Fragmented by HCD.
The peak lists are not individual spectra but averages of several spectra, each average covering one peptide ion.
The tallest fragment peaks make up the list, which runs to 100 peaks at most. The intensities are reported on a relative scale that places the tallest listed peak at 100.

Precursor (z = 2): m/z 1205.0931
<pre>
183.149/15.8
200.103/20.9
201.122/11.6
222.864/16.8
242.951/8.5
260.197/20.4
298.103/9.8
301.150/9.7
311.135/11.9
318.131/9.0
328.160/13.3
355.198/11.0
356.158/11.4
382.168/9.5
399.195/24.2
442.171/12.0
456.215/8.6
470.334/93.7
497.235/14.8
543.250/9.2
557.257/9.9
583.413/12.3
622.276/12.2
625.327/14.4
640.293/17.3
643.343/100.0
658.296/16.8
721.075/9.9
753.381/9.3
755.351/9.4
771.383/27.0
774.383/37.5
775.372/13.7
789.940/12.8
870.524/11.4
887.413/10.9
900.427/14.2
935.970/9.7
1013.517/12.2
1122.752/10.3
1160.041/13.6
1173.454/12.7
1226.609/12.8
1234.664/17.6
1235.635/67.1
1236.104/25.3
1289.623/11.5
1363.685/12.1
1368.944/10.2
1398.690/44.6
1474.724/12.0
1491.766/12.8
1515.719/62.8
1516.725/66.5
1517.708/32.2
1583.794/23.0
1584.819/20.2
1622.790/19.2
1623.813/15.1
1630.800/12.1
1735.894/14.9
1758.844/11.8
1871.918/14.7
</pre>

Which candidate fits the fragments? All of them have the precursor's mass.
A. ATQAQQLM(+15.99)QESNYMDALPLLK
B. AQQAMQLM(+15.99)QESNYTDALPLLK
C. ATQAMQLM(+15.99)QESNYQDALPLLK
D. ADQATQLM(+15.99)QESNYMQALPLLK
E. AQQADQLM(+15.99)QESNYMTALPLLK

Chosen: B (AQQAMQLM(+15.99)QESNYTDALPLLK). Matched ions (b and y): 4 for A, 12 for B, 4 for C, 3 for D and 7 for E.

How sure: 0.95
Fragment ions: 200.103 [b2]; 260.197 [y2]; 311.135 [b3-NH3]; 328.160 [b3]; 382.168 [b4-NH3]; 399.195 [b4]; 470.334 [y4]; 583.413 [y5]; 640.293 [b6-H2O]; 658.296 [b6]; 753.381 [b7-H2O]; 771.383 [b7]; 870.524 [y8]; 1234.664 [y11]; 1363.685 [y12]; 1474.724 [y13-NH3]; 1491.766 [y13]